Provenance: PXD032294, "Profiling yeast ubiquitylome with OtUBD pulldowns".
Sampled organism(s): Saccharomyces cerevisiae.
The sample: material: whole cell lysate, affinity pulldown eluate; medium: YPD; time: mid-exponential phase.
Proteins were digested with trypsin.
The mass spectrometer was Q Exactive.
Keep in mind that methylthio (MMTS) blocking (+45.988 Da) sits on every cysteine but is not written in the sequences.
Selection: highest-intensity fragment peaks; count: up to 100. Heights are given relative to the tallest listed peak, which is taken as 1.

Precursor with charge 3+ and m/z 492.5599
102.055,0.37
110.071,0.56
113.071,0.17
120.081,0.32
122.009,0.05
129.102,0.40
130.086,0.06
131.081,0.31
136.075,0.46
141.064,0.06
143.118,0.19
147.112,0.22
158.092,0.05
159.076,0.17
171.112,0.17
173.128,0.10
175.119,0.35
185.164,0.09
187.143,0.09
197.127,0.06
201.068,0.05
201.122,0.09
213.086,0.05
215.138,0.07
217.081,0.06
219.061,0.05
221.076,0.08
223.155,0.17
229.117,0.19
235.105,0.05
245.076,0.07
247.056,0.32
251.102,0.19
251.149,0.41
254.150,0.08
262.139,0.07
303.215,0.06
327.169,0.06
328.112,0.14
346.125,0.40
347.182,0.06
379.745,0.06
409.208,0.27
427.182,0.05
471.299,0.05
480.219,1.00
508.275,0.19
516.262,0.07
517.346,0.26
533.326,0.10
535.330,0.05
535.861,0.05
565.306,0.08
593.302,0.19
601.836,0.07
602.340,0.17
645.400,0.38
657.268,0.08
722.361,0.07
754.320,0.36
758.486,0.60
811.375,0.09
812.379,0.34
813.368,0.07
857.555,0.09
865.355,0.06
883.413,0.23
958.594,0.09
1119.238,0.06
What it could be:
1. HLNDIEPCVFDK (almost certain, 99%)
Mods: only the fixed ones | Calculated monoisotopic mass: 1474.6585 Da | Share of listed intensity explained: 43% | Measured neutral mass: 1474.658 Da
Annotated peaks: {"102.055": "E immonium", "110.071": "H immonium", "120.081": "F immonium", "129.102": "y1-H2O", "130.086": "y1-NH3", "147.112": "y1", "223.155": "a2", "251.149": "b2", "262.139": "y2", "346.125": "internal-PCV", "347.182": "b3-H2O", "409.208": "y3", "480.219": "b4", "508.275": "y4", "565.306": "a5", "593.302": "b5", "657.268": "y5", "754.320": "y6", "865.355": "y7-H2O"}
Probably mixed in: GTLDETVLQTLKR (3+, m/z 491.95): b2 159.076, y1 175.119, y2 303.215, y4 517.346, y5 645.400, y6 758.486, y7 857.555, y8 958.594